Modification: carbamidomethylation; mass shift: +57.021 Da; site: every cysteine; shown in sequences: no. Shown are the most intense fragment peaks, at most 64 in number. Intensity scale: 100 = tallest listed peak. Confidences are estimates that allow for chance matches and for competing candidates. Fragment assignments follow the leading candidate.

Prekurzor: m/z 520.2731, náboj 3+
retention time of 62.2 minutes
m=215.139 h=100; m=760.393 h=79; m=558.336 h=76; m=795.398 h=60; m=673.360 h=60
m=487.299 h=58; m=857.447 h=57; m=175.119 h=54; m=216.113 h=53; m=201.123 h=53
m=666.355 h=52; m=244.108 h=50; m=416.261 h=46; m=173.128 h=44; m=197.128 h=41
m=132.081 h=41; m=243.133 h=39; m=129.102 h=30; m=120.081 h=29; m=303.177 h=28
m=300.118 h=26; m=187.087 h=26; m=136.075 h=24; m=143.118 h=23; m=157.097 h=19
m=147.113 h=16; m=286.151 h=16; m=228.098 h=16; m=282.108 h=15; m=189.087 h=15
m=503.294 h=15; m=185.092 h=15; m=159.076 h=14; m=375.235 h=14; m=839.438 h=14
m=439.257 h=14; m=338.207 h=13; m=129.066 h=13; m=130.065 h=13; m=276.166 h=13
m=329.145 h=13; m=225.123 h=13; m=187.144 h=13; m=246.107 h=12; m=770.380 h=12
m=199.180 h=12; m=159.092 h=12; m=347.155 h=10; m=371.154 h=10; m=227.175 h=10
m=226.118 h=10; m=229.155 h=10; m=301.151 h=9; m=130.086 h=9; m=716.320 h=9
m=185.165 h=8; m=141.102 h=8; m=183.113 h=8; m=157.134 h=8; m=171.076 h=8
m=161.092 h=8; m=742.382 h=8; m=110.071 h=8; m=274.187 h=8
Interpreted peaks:
y1	175.119
y2	303.177
y3	416.261
y4	487.299
y5	558.336
y6	673.360
y7	760.393
y8	857.447
b2	243.133
y2-17	286.151
y7-18	742.382
y8-18	839.438
b2-18	225.123
b3-18	338.207
b4-18	439.257
a2	215.139
internal-PS-28	157.097
internal-GT	159.076
internal-TS-28	161.092
internal-TS-18	171.076
internal-PS	185.092
internal-TS	189.087
internal-II-28	199.180
internal-II	227.175
internal-TSG-18	228.098
internal-TSG	246.107
internal-PSD-18	282.108
internal-PSD	300.118
internal-TSGT	347.155
internal-PSDA	371.154
Top hit: EIITSGTPSDAAIQR
Estimated confidence: 99%
Runners-up: n/a
Monoisotopic mass: 1557.7999 Da
Error: -1.5 ppm
Matched intensity: 53%
Bonds covered: 9 of 14
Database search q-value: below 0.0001
Species: Danio rerio
Residues whose order the peaks leave open: E1-I2, I3-T7

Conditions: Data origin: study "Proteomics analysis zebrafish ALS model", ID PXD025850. Taxonomy: Danio rerio. Sample details: material: whole larvae; time: 6 days post fertilization. The enzyme used for digestion was trypsin. The instrument was Q Exactive.